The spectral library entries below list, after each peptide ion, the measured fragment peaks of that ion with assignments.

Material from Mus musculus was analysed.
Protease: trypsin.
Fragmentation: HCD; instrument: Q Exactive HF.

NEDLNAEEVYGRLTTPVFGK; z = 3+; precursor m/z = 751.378
[
244.093:1.00 <b2>
216.098:0.79 <a2>
351.202:0.77 <y3>
359.119:0.76 <b3>
890.964:0.75 <y16^2>
547.323:0.67 <y5>
204.134:0.64 <y2>
833.943:0.61 <y15^2>
216.378:0.60
1005.021:0.57 <y18^2>
226.082:0.47 <b2-H2O>
798.423:0.43 <y14^2>
120.081:0.40 <F immonium>
947.508:0.35 <y17^2>
129.102:0.34 <y1-H2O>
199.071:0.33
733.901:0.33 <y13^2>
567.388:0.33
147.113:0.32 <y1>
1074.529:0.29
102.055:0.24 <E immonium>
619.846:0.21 <y11^2>
201.123:0.19
1238.681:0.18 <y11>
555.317:0.18
136.076:0.18 <Y immonium>
130.086:0.17 <y1-NH3>
342.093:0.17 <b3-NH3>
669.386:0.16 <y12^2>
301.315:0.15
197.129:0.14 <internal PV>
110.071:0.14
882.453:0.13 <y16-NH3^2>
185.056:0.12
181.061:0.12
227.066:0.12 <b2-NH3>
648.367:0.12 <y6>
789.416:0.11 <y14-H2O^2>
538.314:0.11 <y10^2>
896.447:0.11
]
Conf.: 99%